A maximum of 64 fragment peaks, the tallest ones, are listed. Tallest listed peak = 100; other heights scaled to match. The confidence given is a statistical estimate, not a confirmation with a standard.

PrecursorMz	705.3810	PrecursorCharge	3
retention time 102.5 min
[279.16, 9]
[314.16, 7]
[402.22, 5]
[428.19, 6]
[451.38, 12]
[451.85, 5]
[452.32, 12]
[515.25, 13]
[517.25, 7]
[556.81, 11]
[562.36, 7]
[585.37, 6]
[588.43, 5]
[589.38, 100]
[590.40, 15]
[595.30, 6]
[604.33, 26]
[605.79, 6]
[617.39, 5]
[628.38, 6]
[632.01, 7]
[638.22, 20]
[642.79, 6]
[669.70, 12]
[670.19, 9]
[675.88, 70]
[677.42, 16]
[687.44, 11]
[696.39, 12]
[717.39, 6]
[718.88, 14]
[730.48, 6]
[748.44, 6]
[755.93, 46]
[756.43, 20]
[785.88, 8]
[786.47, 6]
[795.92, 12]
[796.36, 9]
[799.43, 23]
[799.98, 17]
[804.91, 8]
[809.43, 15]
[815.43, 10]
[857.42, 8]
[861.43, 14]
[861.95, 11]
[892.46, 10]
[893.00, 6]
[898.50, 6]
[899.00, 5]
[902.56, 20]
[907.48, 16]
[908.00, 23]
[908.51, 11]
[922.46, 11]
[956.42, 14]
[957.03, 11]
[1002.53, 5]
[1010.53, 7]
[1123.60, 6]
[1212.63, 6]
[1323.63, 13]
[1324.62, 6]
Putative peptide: (+304.21)-GAGVPESPLGDLISDAQLA, 90%
Elemental formula: C86[13C]7H153N21[15N]2O32
Calculated mass: 2113.1228 Da
Error: -0.7 ppm
Matched intensity: 38%
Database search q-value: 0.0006
Protein: 5'-nucleotidase (KY5_3801c, A0A291QAT5)
Organism: Streptomyces formicae
Peptide ends: one end was not made by the enzyme
Marked peaks:
589.38 → b(4)
755.93 → b(13)²⁺
604.33 → y(6)
799.43 → b(14)²⁺
902.56 → b(7)
590.40 → b(4)+i
956.42 → b(17)²⁺
556.81 → b(9)²⁺
892.46 → b(16)²⁺
815.43 → b(6)
314.16 → y(3)-NH3
517.25 → y(5)
642.79 → b(11)²⁺
585.37 → b(10)²⁺
717.39 → y(7)
1212.63 → y(12)
402.22 → y(4)
1002.53 → y(10)

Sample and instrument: Biological source: Streptomyces formicae. Recorded for this sample: material: whole-cell biomass; medium: SFM agar; time: 5 days growth. Protein digestion was performed with trypsin. The spectra come from Orbitrap Eclipse, and fragmentation was by CID. Fragment tolerance: 0.5 m/z.